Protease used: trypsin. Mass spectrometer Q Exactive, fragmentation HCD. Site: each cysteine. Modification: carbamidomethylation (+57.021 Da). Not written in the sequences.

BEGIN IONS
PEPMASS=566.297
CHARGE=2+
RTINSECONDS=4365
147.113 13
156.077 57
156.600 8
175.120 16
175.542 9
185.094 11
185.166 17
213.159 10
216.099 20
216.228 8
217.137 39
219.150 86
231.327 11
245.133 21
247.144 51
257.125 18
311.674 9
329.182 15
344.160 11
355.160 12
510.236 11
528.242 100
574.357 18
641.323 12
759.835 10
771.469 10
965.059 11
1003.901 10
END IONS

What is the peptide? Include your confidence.
FVMLLPSSTH, 99%

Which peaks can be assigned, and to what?
ion	m/z
y1	156.077
internal-PS	185.094
internal-ML-CO	217.137
a2	219.150
internal-ML	245.133
b2	247.144
y2	257.125
y3	344.160
y5-H2O	510.236
y5	528.242
y6	641.323

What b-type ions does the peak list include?
b2.

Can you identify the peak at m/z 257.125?
The signal at m/z 257.125 corresponds to y2, namely the last 2 residues (TH), charge 1+.